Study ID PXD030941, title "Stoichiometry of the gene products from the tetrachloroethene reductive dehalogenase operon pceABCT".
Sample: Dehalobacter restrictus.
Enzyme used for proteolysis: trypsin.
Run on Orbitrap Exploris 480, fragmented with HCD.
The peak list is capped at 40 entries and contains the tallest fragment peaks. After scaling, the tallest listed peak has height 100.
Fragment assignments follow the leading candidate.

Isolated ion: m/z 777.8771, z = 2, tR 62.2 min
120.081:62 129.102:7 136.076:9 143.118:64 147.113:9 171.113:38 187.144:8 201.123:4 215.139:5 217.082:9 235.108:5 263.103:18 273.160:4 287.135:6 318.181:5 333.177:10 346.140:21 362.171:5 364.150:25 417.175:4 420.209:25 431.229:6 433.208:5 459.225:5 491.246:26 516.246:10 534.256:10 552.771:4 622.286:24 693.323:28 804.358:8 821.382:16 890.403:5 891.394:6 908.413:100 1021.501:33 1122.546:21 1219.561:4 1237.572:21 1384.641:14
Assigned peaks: 147.113 [y1] | 333.177 [y3] | 420.209 [y4] | 491.246 [y5] | 622.286 [y6] | 693.323 [y7] | 821.382 [y8] | 908.413 [y9] | 1021.501 [y10] | 1122.546 [y11] | 1237.572 [y12] | 1384.641 [y13] | 171.113 [b2] | 318.181 [b3] | 433.208 [b4] | 534.256 [b5] | 129.102 [y1-H2O] | 804.358 [y8-NH3] | 890.403 [y9-H2O] | 891.394 [y9-NH3] | 552.771 [y11-H2O++] | 1219.561 [y12-H2O] | 516.246 [b5-H2O] | 143.118 [a2] | 187.144 [int. TI-CO] | 201.123 [int. IS] | 215.139 [int. TI] | 217.082 [int. DT] | 235.108 [int. FD-CO] | 263.103 [int. FD] | 287.135 [int. SQA] | 346.140 [int. FDT-H2O] | 362.171 [int. VFD] | 364.150 [int. FDT] | 120.081 [immonium F]
Likeliest peptide: AVFDTISQAMASGEK
Confidence: 99%
Modified residues: none | Theoretical neutral mass: 1553.7396 Da | Precursor error: +0.1 ppm | Cleavages seen: 12 of 14 | Protein match: Integration host factor subunit alpha (GQ588_01185, A0A857DEZ4) | Neutral mass: 1553.740 Da | Cleavage: one end was not made by the enzyme